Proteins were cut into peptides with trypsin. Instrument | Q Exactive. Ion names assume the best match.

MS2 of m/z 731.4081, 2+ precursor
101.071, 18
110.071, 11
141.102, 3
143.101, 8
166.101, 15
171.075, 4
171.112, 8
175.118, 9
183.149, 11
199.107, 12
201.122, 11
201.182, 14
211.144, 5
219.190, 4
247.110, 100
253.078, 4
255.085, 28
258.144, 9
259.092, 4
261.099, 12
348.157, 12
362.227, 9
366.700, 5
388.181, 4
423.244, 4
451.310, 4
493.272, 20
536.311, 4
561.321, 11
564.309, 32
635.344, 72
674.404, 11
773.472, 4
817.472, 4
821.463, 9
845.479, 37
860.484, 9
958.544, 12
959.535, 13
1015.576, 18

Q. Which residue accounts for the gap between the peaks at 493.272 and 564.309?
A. The difference is 71.037, which corresponds to alanine (A), residue mass 71.037.

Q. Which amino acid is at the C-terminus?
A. Methionine, M.

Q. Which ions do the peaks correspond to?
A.
y(2) +PM 247.11
y(3) +T 348.16
b(2) +[+304.2054]-GM 493.27
b(3) +A 564.31
b(4) +A 635.34
b(6) +PI 845.48
b(8) +IG 1015.58
a(3) 536.31
internal IG 171.11
internal PI-CO 183.15
internal TP 199.11
internal VT 201.12
internal PI 211.14
internal GVT 258.14

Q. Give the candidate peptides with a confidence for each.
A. [+304.2054]-GMAAPIIGVTPM
Match confidence: confident

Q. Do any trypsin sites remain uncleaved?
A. None present.

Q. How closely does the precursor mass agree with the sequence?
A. Against the calculated m/z of 731.4092, the error is -1.5 ppm.

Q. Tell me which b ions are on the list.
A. b2, b3, b4, b6 and b8.